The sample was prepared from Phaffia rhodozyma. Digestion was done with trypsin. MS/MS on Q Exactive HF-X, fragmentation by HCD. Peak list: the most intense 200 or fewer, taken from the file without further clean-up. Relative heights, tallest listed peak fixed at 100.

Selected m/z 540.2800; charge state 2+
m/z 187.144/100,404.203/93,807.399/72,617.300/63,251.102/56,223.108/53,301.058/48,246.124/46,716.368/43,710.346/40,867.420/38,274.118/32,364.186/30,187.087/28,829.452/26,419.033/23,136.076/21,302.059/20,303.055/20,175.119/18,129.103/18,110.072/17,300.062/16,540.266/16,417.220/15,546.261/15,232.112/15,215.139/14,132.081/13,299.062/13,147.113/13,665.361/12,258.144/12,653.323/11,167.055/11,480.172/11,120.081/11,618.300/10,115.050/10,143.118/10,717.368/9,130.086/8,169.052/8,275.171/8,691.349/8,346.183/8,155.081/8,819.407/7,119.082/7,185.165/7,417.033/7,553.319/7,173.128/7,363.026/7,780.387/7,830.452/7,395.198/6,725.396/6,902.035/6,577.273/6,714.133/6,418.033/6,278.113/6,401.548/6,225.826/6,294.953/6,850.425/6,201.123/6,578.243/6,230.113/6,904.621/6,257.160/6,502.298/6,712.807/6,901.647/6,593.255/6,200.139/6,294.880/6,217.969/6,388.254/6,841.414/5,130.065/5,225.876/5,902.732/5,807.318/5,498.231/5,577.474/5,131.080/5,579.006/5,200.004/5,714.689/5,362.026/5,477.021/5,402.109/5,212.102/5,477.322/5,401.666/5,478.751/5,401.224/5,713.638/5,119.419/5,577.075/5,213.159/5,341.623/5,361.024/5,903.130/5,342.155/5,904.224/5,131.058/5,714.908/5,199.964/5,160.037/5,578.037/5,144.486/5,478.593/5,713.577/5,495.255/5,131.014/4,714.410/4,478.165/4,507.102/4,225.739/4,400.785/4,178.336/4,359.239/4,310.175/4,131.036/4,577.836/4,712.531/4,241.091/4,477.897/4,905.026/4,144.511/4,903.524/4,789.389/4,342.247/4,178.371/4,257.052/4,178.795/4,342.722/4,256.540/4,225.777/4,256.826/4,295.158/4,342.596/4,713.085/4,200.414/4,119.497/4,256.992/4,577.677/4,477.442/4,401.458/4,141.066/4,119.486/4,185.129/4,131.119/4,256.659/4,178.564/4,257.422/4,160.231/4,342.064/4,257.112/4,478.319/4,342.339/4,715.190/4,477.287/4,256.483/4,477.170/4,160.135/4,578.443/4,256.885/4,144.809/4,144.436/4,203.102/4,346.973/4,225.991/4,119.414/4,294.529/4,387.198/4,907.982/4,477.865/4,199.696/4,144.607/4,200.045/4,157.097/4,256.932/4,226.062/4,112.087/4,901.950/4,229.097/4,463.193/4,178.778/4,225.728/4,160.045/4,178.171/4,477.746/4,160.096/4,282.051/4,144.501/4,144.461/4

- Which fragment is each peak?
  * 175.119 = y1 +R
* 346.183 = y3 +GN
* 417.220 = y4 +A
* 546.261 = y5 +E
* 617.300 = y6 +A
* 716.368 = y7 +V
* 829.452 = y8 +L
* 251.102 = b2 +SY
* 364.186 = b3 +L
* 223.108 = a2
* 112.087 = Imm-R-NH3
* 136.076 = Imm-Y
* 618.300 = y6+i
* 717.368 = y7+i
* 830.452 = y8+i

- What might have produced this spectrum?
  - SYLVAEAGNR	0.99

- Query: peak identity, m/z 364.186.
  At m/z 364.186: b3, corresponding to the first 3 residues (SYL), charge 1+.

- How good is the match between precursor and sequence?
  The error is +4.4 ppm, given a calculated m/z of 540.2776.

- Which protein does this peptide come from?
  Histone-fold-containing protein (A0A0F7SKS0), residues 98 to 107.

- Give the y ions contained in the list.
  y1, y3, y4, y5, y6, y7 and y8.